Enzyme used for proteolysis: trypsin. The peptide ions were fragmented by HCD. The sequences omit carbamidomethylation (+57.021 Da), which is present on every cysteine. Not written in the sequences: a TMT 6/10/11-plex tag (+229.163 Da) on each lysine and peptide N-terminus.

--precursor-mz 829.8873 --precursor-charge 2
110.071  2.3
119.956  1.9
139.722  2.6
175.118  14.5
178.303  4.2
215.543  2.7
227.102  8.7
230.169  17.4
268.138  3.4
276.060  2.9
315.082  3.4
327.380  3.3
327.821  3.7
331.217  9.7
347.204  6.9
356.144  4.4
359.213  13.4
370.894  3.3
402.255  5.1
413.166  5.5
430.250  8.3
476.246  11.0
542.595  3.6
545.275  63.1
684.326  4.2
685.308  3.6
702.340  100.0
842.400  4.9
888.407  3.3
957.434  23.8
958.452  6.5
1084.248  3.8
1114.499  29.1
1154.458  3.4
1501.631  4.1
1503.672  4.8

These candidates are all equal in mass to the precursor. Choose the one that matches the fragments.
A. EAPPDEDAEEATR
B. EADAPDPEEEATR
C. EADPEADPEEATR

EADPEADPEEATR, labeled C. Matched b and y fragment ions: 5 for A, 7 for B and 11 for C.

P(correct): 99%
Interpreted peaks: 175.118 -> y1+; 227.102 -> int(PE); 230.169 -> intact tag; 331.217 -> a1+; 347.204 -> y3+; 356.144 -> int(PEE); 359.213 -> b1+; 402.255 -> a2+; 413.166 -> int(ADPE); 430.250 -> b2+; 476.246 -> y4+; 545.275 -> b3+; 684.326 -> y6-H2O+; 685.308 -> y6-NH3+; 702.340 -> y6+; 842.400 -> b6+; 888.407 -> y8+; 957.434 -> b7+; 1114.499 -> y10+